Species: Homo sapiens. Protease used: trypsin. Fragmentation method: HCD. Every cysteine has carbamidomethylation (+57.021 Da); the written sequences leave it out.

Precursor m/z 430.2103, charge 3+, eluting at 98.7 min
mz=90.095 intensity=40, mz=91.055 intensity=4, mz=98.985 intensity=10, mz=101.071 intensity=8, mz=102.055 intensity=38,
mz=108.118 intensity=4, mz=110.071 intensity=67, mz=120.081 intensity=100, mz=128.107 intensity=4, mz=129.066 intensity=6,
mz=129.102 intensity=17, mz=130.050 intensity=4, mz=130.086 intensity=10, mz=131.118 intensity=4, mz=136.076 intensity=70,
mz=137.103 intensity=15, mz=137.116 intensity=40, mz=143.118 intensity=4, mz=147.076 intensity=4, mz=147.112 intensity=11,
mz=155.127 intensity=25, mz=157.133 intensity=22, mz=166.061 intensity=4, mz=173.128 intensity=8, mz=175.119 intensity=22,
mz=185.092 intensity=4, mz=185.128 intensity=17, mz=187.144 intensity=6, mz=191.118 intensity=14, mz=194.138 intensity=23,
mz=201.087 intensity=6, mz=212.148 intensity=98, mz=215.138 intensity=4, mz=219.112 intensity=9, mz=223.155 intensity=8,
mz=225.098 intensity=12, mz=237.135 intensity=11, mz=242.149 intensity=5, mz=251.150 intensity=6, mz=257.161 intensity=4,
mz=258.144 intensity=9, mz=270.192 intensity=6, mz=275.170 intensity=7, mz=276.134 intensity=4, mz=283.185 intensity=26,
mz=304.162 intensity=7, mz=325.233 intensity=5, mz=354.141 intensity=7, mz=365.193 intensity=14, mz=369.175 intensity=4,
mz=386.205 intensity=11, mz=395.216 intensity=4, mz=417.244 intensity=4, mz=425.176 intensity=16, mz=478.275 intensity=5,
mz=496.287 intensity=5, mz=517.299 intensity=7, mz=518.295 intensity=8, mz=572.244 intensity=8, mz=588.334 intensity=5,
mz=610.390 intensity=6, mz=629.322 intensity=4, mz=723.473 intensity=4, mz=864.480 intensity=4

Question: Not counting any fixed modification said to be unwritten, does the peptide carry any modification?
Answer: Yes, report deamidation on Q9.

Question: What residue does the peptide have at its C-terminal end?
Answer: The residue is lysine (K).

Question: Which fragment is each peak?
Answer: 147.112 -> y1 +K; 275.170 -> y2 +Q; 517.299 -> y4 +LQ[+0.9840]; 588.334 -> y5 +A; 225.098 -> b2 +HS; 354.141 -> b3 +E; 425.176 -> b4 +A; 572.244 -> b5 +F; 129.102 -> y1-H2O; 130.086 -> y1-NH3; 257.161 -> y2-H2O; 258.144 -> y2-NH3; 386.205 -> y3-H2O; 101.071 -> immonium Q; 102.055 -> immonium E; 110.071 -> immonium H; 120.081 -> immonium F

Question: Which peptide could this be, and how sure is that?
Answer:
1. HSEAFEALQ[+0.9840]QK, 0.98